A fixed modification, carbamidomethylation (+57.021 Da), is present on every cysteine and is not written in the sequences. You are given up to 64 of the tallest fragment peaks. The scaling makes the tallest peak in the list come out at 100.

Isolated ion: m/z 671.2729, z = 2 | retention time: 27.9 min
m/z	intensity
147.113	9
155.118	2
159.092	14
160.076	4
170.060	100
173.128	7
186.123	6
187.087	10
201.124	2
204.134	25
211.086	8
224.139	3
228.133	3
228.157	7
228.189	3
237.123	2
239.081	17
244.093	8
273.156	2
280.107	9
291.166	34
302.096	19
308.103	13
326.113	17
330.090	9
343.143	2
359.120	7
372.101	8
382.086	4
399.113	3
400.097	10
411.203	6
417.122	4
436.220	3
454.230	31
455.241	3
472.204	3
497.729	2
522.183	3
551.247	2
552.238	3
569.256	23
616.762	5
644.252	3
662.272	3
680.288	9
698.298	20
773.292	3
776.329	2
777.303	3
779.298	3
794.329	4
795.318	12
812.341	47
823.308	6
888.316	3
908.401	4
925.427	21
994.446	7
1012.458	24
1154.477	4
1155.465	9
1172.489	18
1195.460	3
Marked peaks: no ion series assigned
Best candidate: no peptide assigned
Neutral mass: 1340.531 Da

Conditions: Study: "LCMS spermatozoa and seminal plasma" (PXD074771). The specimen is from Equus caballus. Recorded for this sample: material: spermatozoa (semen pellet). Cleaved with trypsin. Fragmentation: HCD; instrument: Q Exactive HF.